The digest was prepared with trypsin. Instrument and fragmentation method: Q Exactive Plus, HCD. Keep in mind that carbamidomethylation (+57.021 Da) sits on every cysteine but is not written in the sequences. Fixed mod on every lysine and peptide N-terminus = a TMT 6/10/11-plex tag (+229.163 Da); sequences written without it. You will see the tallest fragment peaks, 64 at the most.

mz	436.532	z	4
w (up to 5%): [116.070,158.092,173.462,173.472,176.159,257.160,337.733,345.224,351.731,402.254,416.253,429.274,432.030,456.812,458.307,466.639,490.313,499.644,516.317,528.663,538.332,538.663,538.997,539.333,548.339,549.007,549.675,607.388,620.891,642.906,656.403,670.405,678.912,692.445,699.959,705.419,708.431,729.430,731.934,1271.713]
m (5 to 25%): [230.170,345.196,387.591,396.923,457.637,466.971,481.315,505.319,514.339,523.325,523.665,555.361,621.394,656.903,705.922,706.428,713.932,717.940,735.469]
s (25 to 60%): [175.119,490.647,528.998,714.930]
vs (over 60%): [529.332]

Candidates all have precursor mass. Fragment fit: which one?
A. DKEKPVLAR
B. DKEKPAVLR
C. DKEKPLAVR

Option C: DKEKPLAVR. For the b and y ions, the match counts are 12 for A, 12 for B and 14 for C.

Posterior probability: 99%
Fragment annotation:
  158.092 y1-NH3
  175.119 y1
  230.170 cleaved tag
  257.160 y2-NH3
  345.196 b1
  345.224 y3
  351.731 b2^2+
  396.923 b4^3+
  416.253 b3^2+
  429.274 b5^3+
  432.030 parent-H2O^4+
  456.812 y6^2+
  458.307 y4
  466.971 b6^3+
  490.647 b7^3+
  523.665 b8^3+
  538.332 y5-NH3
  555.361 y5
  735.469 b7^2+